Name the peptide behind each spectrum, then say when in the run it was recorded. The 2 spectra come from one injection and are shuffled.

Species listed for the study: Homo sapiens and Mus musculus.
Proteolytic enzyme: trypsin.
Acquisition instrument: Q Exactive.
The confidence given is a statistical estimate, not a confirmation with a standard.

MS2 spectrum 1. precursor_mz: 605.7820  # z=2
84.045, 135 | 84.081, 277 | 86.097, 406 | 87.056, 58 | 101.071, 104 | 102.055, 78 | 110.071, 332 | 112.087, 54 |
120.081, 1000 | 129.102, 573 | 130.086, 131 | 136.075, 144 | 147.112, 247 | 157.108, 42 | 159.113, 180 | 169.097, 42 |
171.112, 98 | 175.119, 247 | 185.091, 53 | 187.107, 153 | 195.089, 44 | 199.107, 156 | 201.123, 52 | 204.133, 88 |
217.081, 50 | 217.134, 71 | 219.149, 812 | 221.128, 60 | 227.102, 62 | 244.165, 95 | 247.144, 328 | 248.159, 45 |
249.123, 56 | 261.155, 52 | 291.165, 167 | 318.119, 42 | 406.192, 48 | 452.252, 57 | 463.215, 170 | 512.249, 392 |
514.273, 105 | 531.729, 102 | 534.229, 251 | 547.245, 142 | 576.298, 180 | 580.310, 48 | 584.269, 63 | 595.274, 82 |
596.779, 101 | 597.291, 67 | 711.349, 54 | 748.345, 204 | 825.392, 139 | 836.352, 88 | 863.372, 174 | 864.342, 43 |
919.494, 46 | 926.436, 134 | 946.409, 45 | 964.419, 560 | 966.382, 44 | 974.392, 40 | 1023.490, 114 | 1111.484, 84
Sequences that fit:
  VFTDGDLGDSGK (confidence 0.99)
Labelled peaks: {"147.112": "y1", "204.133": "y2", "291.165": "y3", "406.192": "y4", "576.298": "y6", "863.372": "y9", "964.419": "y10", "1111.484": "y11", "247.144": "b2", "463.215": "b4", "748.345": "b7", "129.102": "y1-H2O", "130.086": "y1-NH3", "187.107": "y2-NH3", "946.409": "y10-H2O", "547.245": "y11-H2O^2+", "219.149": "a2", "596.779": "prec-H2O^2+", "171.112": "int(LG)", "217.081": "int(TD)", "221.128": "int(FT-CO)", "249.123": "int(FT)", "84.081": "imm. K-NH3", "86.097": "imm. L/I", "120.081": "imm. F"}
Elution time: 64.5 minutes

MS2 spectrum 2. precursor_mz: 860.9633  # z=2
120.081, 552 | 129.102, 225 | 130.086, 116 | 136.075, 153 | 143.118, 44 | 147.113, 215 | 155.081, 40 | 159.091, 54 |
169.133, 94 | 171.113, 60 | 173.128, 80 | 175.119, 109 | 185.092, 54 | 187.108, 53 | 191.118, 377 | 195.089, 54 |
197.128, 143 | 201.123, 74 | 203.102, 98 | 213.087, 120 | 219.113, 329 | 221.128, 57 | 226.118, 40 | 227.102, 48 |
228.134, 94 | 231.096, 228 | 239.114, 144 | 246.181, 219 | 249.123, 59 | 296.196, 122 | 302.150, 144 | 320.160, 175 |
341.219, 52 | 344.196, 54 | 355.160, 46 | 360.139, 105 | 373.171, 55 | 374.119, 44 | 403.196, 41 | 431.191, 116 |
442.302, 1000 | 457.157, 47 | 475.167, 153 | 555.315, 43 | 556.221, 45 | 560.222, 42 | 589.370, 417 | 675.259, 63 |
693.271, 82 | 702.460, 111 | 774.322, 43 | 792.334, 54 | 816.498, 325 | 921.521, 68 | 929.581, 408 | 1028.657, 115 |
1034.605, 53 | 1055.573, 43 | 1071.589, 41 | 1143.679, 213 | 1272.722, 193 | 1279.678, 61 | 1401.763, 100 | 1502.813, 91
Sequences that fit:
  AFTEEDVLNIFPVVK (confidence 0.99)
Labelled peaks: {"147.113": "y1", "246.181": "y2", "442.302": "y4", "589.370": "y5", "702.460": "y6", "816.498": "y7", "929.581": "y8", "1028.657": "y9", "1143.679": "y10", "1272.722": "y11", "1401.763": "y12", "1502.813": "y13", "219.113": "b2", "320.160": "b3", "693.271": "b6", "792.334": "b7", "129.102": "y1-H2O", "130.086": "y1-NH3", "302.150": "b3-H2O", "431.191": "b4-H2O", "675.259": "b6-H2O", "774.322": "b7-H2O", "191.118": "a2", "169.133": "int(PV-CO)", "197.128": "int(PV)", "203.102": "int(TE-CO)", "213.087": "int(TE-H2O)", "221.128": "int(FT-CO)", "228.134": "int(LN)", "231.096": "int(TE)", "249.123": "int(FT)", "296.196": "int(PVV)", "341.219": "int(LNI)", "344.196": "int(FPV)", "360.139": "int(TEE)", "374.119": "int(EED)", "475.167": "int(TEED)", "120.081": "imm. F"}
Elution time: 136.7 minutes